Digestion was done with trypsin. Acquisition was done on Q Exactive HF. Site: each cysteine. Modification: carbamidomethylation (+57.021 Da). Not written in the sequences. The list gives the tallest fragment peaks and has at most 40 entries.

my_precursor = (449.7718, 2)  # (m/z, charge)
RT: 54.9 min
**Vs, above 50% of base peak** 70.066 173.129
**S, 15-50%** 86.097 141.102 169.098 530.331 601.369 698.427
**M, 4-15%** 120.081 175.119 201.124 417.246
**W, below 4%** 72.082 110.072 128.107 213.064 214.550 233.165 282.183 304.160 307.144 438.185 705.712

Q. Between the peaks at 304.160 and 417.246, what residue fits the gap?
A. Between the peaks lies a gap of 113.086, matching leucine or isoleucine (L/I), for which the residue mass is 113.084.

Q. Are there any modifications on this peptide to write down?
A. Nope.

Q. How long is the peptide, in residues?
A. Residues: 8.

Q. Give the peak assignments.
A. {"y1 +R": 175.119, "y2 +E": 304.160, "y3 +L": 417.246, "y4 +L": 530.331, "y5 +A": 601.369, "y6 +P": 698.427, "b2 +SL": 201.124, "a2": 173.129, "int PA-CO": 141.102, "int PA": 169.098, "int LPA": 282.183, "imm P": 70.066, "imm L/I": 86.097}

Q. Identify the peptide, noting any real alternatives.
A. SLPALLER [almost certain, 99%]

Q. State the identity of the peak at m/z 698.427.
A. It is y6 at m/z 698.427: the last 6 residues (PALLER), charge 1+.